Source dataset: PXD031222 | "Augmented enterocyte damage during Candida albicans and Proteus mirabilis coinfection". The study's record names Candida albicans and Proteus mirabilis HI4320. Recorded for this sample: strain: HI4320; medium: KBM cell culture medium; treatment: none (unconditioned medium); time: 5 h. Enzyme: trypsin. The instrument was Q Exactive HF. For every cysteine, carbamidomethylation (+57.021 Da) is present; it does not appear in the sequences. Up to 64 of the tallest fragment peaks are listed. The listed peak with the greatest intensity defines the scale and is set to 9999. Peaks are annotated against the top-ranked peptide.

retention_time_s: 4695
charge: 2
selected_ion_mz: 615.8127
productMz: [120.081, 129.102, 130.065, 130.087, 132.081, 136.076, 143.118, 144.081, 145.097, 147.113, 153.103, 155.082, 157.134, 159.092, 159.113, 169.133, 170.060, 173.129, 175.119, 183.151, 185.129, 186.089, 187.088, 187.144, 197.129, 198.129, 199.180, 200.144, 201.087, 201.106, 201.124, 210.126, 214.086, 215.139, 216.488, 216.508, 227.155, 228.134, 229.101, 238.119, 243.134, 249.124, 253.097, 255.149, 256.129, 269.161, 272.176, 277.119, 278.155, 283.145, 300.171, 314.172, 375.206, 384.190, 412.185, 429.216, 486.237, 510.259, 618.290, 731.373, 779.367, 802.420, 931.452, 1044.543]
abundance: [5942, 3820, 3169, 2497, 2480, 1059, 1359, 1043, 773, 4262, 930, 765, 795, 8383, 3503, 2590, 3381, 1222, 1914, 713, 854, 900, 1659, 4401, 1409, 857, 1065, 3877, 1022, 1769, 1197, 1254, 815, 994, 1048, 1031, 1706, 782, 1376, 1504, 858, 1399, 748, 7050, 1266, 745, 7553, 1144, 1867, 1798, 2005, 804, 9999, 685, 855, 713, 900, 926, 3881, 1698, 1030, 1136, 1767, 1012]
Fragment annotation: 129.102 is y1-H2O, 130.087 is y1-NH3, 147.113 is y1, 159.092 is immonium W, 228.134 is IGG internal, 272.176 is a2, 278.155 is y2, 300.171 is b2, 314.172 is LEA internal, 375.206 is y3, 429.216 is b3, 486.237 is y4-H2O, 618.290 is y6, 731.373 is y7, 802.420 is y8, 931.452 is y9, 1044.543 is y10
First choice: WLEAIGGEPMK (confidence 0.99)
Elemental formula: C56H87N13O16S
Theoretical neutral mass: 1229.6114 Da
Bonds covered: 8 of 10
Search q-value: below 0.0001
Protein: Protein translocase subunit SecD (secD, B4EU15)
Position in protein: 112-122
Observed mass: 1229.611 Da